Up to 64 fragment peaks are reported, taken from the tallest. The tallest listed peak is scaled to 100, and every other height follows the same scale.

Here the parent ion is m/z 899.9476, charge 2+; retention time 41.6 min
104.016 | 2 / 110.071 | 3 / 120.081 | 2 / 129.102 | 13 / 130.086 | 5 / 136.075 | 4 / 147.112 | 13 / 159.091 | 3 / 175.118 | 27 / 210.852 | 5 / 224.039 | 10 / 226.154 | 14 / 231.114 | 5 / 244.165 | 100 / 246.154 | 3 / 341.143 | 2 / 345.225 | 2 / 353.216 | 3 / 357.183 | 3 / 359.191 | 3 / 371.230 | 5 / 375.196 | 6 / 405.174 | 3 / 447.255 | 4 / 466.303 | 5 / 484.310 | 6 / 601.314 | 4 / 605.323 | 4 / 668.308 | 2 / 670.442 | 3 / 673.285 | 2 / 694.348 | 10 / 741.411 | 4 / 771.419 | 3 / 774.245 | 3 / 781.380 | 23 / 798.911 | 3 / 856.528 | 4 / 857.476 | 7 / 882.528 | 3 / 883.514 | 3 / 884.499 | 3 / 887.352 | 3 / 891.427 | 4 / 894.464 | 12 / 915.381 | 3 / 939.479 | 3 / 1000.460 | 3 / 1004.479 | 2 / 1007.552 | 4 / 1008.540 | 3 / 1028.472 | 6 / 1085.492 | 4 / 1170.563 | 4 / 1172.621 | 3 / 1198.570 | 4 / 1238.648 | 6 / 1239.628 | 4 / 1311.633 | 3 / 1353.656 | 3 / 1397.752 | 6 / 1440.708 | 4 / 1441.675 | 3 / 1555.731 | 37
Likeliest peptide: SDDNRNNVIGLLEDPK (0.99)
Modified residues: none; Elemental formula: C74H123N23O29; Error: -2.8 ppm
Fragment matches: 147.112 -> y1, 244.165 -> y2, 359.191 -> y3, 601.314 -> y5, 771.419 -> y7, 884.499 -> y8, 741.411 -> y13++, 798.911 -> y14++, 915.381 -> b8, 1028.472 -> b9, 1085.492 -> b10, 1198.570 -> b11, 1440.708 -> b13, 1555.731 -> b14, 129.102 -> y1-H2O, 130.086 -> y1-NH3, 226.154 -> y2-H2O, 891.427 -> parent-NH3++

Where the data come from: Proteolytic enzyme: trypsin. The spectra were recorded on Q Exactive HF.